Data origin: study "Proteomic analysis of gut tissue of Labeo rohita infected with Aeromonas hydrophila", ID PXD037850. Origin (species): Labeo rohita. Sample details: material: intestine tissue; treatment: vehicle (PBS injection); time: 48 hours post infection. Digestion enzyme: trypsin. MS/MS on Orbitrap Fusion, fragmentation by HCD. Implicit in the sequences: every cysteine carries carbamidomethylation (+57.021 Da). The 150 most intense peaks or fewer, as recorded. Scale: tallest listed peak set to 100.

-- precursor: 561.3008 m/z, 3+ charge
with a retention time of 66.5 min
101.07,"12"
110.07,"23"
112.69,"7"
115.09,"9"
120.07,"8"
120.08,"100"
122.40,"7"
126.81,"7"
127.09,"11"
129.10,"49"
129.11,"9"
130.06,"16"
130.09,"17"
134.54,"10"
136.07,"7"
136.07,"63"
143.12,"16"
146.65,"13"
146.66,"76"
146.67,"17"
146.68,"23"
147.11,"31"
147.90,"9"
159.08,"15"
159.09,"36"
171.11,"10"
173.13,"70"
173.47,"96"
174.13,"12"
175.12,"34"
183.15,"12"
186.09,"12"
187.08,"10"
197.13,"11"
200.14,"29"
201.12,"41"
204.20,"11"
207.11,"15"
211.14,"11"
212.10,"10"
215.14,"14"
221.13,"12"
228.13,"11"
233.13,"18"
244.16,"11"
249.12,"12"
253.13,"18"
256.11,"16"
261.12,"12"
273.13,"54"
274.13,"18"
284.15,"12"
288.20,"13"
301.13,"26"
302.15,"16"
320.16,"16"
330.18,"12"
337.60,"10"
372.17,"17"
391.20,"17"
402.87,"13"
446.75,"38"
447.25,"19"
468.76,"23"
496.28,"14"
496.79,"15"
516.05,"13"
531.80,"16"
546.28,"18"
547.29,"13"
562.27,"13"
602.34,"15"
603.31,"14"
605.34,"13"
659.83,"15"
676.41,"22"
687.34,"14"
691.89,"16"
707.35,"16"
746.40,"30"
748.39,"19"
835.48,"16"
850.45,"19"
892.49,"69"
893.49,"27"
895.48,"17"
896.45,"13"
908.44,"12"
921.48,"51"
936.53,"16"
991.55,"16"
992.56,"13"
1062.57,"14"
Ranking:
1. NWATFAVGPGHGVQLK - 0.99
PTMs: none
Chemical formula: C78H116N22O20
Mass error: +4.1 ppm
Bond coverage: 9 of 15
Protein's organism: Labeo rohita
Order not fixed by the main ion series: N1-W2, P9-G12, V13-L15
What each peak is: 101.07 = immonium Q, 110.07 = immonium H, 120.08 = immonium F, 129.10 = y1-18, 130.09 = y1-17, 147.11 = y1, 159.09 = immonium W, 212.10 = internal-GPG, 228.13 = internal-AVG, 244.16 = y4^2, 273.13 = a2, 274.13 = a2 13C, 301.13 = b2, 302.15 = internal-ATF-18, 320.16 = internal-ATF, 372.17 = b3, 391.20 = internal-ATFA, 446.75 = y9^2, 447.25 = y9^2 13C, 496.28 = y10^2, 496.79 = y10^2 13C, 531.80 = y11^2, 605.34 = y12^2, 835.48 = y8, 892.49 = y9, 991.55 = y10, 992.56 = y10 13C